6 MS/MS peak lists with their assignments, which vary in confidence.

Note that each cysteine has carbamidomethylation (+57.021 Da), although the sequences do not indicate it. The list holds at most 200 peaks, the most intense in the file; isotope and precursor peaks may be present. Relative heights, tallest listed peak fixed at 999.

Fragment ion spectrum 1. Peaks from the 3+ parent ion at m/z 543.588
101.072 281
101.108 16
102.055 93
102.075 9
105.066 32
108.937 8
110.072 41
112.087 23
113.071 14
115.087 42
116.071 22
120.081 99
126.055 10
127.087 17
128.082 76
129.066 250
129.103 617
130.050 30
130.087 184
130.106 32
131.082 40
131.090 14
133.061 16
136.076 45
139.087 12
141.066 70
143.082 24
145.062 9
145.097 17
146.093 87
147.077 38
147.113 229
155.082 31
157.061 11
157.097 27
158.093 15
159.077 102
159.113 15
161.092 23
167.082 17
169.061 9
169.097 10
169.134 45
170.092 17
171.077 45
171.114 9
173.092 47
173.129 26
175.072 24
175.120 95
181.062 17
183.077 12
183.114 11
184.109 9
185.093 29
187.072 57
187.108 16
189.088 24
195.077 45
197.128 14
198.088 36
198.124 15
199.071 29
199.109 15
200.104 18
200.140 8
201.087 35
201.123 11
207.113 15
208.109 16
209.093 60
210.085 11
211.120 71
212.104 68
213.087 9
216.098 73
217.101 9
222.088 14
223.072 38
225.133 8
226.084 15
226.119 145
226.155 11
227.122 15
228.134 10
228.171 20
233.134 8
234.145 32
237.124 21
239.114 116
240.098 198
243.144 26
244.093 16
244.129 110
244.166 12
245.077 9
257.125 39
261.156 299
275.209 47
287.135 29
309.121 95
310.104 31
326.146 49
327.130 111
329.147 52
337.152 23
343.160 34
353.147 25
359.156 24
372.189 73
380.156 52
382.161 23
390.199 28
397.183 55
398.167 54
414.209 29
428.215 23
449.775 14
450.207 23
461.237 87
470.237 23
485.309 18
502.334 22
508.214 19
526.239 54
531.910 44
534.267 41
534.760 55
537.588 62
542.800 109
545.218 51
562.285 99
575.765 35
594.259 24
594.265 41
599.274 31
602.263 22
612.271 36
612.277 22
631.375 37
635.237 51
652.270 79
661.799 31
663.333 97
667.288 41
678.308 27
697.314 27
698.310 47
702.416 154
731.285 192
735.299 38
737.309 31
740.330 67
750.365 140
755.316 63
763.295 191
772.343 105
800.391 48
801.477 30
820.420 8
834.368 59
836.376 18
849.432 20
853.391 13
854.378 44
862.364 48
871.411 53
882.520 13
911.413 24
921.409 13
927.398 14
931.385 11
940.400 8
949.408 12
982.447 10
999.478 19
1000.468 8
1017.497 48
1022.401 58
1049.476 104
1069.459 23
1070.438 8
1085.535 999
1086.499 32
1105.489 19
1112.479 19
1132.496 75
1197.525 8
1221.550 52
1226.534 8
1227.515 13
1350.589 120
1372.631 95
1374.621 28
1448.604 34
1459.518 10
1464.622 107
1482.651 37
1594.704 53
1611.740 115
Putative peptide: no peptide assigned

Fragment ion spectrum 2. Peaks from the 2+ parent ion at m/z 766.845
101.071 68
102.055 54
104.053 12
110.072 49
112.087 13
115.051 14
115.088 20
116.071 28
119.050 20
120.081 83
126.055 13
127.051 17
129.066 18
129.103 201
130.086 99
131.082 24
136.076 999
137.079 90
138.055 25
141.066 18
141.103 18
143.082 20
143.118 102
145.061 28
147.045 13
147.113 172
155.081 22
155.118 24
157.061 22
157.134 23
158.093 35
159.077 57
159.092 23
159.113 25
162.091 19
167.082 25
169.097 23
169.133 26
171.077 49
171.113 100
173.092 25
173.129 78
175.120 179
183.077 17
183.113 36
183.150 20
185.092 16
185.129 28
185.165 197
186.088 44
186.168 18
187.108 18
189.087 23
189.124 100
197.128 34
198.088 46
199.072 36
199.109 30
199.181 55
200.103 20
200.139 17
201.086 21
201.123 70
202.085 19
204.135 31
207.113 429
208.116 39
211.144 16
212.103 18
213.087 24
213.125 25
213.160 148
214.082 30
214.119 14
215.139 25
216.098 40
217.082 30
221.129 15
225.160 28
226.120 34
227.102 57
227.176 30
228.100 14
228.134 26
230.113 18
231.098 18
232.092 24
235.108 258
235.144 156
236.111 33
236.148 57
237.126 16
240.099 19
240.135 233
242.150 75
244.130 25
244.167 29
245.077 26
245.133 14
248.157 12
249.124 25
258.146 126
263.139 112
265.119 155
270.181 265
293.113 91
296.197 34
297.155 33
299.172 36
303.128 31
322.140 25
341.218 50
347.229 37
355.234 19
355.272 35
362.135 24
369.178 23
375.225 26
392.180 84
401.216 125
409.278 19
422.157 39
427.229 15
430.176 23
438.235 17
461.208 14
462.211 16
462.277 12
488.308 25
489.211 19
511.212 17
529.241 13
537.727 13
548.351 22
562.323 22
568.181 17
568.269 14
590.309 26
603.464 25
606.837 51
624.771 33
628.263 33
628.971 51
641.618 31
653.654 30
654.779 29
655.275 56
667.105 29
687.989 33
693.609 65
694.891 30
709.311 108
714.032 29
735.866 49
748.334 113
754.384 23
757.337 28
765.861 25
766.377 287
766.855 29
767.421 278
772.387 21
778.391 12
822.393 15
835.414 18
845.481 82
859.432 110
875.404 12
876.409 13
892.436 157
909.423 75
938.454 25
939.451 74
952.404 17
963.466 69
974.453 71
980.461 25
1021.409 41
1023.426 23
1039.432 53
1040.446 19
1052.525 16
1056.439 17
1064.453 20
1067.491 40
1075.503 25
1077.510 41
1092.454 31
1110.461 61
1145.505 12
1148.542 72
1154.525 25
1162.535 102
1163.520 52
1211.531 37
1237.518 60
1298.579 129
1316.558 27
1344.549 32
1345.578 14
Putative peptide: no peptide assigned

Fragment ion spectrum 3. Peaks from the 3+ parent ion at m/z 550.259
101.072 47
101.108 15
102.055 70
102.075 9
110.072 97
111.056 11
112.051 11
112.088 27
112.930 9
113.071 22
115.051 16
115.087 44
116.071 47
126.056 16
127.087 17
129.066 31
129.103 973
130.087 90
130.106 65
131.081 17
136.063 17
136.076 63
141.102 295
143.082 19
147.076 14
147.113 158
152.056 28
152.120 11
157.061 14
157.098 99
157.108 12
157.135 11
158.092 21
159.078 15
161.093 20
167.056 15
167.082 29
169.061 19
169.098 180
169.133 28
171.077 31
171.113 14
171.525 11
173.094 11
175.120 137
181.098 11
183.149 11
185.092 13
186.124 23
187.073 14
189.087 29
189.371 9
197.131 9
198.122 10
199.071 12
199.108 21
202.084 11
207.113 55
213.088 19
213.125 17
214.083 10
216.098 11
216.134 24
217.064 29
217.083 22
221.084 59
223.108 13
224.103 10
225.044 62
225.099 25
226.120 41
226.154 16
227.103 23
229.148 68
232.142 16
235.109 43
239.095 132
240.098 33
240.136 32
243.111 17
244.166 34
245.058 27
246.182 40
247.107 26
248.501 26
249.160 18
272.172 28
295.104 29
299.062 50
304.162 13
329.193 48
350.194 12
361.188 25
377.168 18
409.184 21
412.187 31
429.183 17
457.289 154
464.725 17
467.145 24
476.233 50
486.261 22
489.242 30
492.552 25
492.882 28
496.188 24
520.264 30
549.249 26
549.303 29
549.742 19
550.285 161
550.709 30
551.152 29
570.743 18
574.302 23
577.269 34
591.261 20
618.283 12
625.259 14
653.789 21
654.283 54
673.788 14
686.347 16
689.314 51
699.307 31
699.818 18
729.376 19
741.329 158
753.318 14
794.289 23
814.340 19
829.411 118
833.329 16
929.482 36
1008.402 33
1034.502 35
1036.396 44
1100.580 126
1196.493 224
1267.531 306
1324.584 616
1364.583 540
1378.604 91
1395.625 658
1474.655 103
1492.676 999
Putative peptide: GVPAGNSDTEGGQPGRK and a sodium ion in place of a proton (+21.982 Da), position not fixed by the fragments (long shot, 35%); anything else (likely, 65%)
Peak labels: imm. Q at 101.07, imm. K at 101.11, imm. Q isotope at 102.08, imm. R-NH3 at 112.09, int(GG) at 115.05, int(AG) at 129.07, a2 at 129.10, y1-NH3 at 130.09, a2 isotope at 130.11, int(PA-CO) at 141.10, y1 at 147.11, b2 at 157.10, int(PA) at 169.10, int(VP-CO) at 169.13, int(DT-CO) at 189.09, int(VP) at 197.13, int(QP-CO) at 198.12, int(DT-H2O) at 199.07, int(NS) at 202.08, int(DT) at 217.08, int(QP) at 226.12, a3 at 226.15, y4(2+) at 229.15, int(AGN) at 243.11, y4 at 457.29, y9(2+) at 476.23, y11(2+) at 577.27, y13-H2O(2+) at 653.79, y13-NH3(2+) at 654.28, y14-H2O(2+) at 689.31, y13 at 1324.58, y14-NH3 at 1378.60, y14 at 1395.63, y15-H2O at 1474.66, y15 at 1492.68

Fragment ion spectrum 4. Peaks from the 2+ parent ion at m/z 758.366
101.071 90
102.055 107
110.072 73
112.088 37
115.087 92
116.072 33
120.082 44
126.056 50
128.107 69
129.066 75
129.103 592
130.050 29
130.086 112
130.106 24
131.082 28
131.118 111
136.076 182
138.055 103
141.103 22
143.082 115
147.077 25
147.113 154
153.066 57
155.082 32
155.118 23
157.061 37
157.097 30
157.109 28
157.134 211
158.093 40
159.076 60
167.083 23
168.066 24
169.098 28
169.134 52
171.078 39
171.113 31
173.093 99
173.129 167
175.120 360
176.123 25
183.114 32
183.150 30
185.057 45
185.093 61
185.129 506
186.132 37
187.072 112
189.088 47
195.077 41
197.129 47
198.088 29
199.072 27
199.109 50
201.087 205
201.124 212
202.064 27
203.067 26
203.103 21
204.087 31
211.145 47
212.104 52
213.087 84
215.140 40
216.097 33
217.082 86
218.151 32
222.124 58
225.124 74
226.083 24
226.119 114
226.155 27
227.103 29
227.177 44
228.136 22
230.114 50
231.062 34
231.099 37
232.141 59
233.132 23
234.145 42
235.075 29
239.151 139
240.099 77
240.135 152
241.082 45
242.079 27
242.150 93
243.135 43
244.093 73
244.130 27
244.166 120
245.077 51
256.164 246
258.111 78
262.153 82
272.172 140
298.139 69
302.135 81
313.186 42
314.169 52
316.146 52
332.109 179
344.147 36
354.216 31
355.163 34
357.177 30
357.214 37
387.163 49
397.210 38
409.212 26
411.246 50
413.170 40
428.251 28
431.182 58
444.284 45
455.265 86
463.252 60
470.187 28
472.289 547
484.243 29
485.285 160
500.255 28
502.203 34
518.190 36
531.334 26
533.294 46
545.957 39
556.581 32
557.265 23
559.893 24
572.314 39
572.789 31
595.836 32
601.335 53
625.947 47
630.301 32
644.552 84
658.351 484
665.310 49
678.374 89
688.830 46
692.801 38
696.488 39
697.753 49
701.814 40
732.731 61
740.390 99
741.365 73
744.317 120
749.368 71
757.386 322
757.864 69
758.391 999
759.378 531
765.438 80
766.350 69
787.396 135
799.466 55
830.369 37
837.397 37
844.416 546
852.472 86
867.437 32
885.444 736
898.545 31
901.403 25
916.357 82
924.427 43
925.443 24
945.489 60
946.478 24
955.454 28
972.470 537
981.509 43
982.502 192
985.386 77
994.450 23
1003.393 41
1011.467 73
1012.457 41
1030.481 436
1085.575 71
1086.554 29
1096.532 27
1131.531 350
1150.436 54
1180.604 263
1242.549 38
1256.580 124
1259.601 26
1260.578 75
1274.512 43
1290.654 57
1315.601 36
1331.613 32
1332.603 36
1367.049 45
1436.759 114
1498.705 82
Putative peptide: VTN(deam)DISPESSPGVGR (near certain, 99%)
Formula: C62H102N18O26 | Source protein: Pericentriolar material 1 protein (PCM1, Q15154)
Peak labels: imm. E at 102.06, imm. R-NH3 at 112.09, y1-H2O at 157.11, y1-NH3 at 158.09, a2 at 173.13, y1 at 175.12, y1 isotope at 176.12, b2-H2O at 183.11, b2 at 201.12, y2 at 232.14, b3-H2O at 298.14, b4-H2O at 413.17, b4 at 431.18, y5 at 485.29, y6 at 572.31, parent-H2O(2+) at 749.37, y9-H2O at 867.44, y9 at 885.44, y10-NH3 at 955.45, y10 at 972.47

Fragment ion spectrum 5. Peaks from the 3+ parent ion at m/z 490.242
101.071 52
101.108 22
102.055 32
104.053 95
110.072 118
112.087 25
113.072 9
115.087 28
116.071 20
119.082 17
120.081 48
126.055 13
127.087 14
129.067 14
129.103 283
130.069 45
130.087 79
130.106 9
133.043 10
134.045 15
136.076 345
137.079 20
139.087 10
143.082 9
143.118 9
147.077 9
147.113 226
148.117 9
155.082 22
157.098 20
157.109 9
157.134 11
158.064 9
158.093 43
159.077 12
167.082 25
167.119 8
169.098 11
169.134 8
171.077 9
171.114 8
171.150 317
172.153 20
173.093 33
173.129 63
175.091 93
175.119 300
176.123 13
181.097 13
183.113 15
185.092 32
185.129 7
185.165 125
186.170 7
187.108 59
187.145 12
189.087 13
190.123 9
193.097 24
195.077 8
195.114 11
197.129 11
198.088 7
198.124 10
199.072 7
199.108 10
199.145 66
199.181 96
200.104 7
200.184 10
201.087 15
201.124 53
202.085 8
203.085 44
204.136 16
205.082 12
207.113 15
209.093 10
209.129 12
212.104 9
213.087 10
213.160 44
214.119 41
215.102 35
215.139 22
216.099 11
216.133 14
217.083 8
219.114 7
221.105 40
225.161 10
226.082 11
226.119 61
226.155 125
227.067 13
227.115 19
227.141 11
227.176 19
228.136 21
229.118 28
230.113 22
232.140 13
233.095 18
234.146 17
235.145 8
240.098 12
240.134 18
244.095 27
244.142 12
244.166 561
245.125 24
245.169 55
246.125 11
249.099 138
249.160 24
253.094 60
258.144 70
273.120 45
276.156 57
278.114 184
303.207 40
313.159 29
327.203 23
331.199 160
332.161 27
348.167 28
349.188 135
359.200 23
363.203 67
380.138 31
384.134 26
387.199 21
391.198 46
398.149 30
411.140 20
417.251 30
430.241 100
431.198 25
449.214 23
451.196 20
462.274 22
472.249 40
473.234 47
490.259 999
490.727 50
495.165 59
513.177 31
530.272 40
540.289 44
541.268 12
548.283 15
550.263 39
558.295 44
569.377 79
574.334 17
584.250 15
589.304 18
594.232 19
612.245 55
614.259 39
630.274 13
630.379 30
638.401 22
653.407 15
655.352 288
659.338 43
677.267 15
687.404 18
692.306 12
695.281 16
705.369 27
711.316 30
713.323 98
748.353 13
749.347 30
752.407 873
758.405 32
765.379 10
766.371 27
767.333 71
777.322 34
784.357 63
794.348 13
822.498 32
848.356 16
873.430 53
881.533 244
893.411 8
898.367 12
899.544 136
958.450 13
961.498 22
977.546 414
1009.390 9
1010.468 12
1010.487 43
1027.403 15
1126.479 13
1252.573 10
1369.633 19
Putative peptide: VVEMHDVTAQDPK (near certain, 99%)
Formula: C62H101N17O22S | Source protein: Splicing factor 3B subunit 2 (SF3B2, Q13435)
Peak labels: imm. Q at 101.07, imm. K at 101.11, imm. E at 102.06, imm. M at 104.05, imm. H at 110.07, y1-H2O at 129.10, y1-NH3 at 130.09, y1-H2O isotope at 130.11, y1 at 147.11, y1 isotope at 148.12, a2 at 171.15, a2 isotope at 172.15, b2 at 199.15, y2-H2O at 226.16, y2-NH3 at 227.14, y2 at 244.17, y2 isotope at 245.17, int(EMH-H2O) at 380.14, int(MHD) at 384.13, int(EMH) at 398.15, int(EMHD) at 513.18, y5-NH3 at 541.27, y5 at 558.30, y6 at 659.34, b6 at 711.32, y7 at 758.41, y8 at 873.43, y9 at 1010.49, y11-H2O at 1252.57, y12 at 1369.63

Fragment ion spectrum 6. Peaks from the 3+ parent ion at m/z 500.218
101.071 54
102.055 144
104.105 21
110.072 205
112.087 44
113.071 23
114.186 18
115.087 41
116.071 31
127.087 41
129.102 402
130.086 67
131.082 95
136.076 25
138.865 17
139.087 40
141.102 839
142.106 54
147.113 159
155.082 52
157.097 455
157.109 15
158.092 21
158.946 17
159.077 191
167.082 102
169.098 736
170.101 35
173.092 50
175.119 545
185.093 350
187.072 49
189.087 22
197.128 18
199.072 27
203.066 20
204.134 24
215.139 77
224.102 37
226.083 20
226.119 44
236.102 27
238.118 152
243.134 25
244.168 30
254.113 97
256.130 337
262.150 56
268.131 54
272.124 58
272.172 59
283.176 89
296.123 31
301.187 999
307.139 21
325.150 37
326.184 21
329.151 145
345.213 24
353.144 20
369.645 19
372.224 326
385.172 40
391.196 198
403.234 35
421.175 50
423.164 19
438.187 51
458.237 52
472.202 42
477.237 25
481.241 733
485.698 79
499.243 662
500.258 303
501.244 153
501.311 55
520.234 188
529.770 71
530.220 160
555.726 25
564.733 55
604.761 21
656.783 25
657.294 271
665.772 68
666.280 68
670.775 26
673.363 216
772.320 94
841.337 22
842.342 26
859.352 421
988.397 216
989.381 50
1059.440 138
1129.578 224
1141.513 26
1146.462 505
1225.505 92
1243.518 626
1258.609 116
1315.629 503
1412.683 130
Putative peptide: PASPSAESDHESER (near certain, 99%)
Formula: C59H91N19O27 | Source protein: RNA polymerase-associated protein CTR9 homolog (CTR9, Q6PD62)
Peak labels: imm. E at 102.06, imm. H at 110.07, imm. R-NH3 at 112.09, int(AS-CO) at 131.08, a2 at 141.10, a2 isotope at 142.11, int(SP-CO) at 157.10, y1-H2O at 157.11, y1-NH3 at 158.09, int(AS) at 159.08, int(SP-H2O) at 167.08, b2 at 169.10, b2 isotope at 170.10, y1 at 175.12, int(SP) at 185.09, int(SD) at 203.07, b3-H2O at 238.12, int(SPS-H2O) at 254.11, b3 at 256.13, int(SPS) at 272.12, y5(2+) at 329.15, int(PSAE) at 385.17, y3 at 391.20, y7-H2O(2+) at 421.18, int(PSAES) at 472.20, y8-H2O(2+) at 485.70, y4 at 520.23, y9(2+) at 530.22, y10-H2O(2+) at 564.73, y12-H2O(2+) at 656.78, y5 at 657.29, y12(2+) at 665.77, y12(2+) isotope at 666.28, y6 at 772.32, y7-H2O at 841.34, b9 at 842.34, y7 at 859.35, y8 at 988.40, y9 at 1059.44, y10 at 1146.46, y11-H2O at 1225.51, y11 at 1243.52

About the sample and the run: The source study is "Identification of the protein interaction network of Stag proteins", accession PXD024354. This one is from Homo sapiens. Proteolytic enzyme: trypsin. The instrument was Q Exactive. Where isotope peaks gave a fragment's charge, it was converted to its singly charged m/z.